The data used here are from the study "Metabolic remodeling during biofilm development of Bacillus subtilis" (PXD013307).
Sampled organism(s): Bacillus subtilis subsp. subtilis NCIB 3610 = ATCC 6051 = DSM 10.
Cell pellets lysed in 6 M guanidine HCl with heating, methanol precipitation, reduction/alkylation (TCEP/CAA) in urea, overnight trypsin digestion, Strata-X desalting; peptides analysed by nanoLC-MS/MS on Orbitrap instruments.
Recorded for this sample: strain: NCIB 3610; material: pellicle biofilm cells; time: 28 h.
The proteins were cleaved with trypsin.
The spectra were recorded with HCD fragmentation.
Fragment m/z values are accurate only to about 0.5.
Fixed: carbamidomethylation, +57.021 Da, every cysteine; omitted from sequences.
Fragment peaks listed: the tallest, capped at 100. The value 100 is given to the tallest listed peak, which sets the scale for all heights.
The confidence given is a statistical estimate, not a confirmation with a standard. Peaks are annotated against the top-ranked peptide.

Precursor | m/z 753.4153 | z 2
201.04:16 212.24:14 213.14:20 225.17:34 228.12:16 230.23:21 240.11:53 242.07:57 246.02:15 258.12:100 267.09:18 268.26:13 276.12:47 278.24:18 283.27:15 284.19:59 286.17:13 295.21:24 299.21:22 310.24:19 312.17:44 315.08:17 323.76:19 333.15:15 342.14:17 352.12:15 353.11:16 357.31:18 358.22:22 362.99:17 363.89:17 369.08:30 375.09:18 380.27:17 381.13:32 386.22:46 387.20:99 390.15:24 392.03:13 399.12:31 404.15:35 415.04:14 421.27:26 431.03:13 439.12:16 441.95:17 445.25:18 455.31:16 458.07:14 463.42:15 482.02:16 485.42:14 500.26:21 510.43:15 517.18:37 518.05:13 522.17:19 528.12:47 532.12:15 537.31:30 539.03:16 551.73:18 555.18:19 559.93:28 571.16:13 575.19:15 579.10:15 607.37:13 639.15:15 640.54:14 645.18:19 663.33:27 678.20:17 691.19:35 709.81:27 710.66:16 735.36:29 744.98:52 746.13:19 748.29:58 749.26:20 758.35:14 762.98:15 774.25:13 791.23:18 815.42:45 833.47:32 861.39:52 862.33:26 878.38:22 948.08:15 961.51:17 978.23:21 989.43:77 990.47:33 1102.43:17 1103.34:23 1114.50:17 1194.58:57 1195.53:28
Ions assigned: {"276.12": "y2", "284.19": "a2", "295.21": "b2-NH3", "312.17": "b2", "381.13": "b3-H2O", "399.12": "b3", "404.15": "y3", "500.26": "a4", "517.18": "y4", "518.05": "y4 iso1", "528.12": "b4", "645.18": "y5", "663.33": "a5", "691.19": "b5", "748.29": "b6", "749.26": "b6 iso1", "758.35": "y6", "815.42": "y7", "861.39": "b7", "862.33": "b7 iso1", "989.43": "b8", "990.47": "b8 iso1", "1102.43": "b9", "1194.58": "y10", "1195.53": "y10 iso1"}
Top hit: K[Butyryl]LSEYGLQLQEK
Conf.: uncertain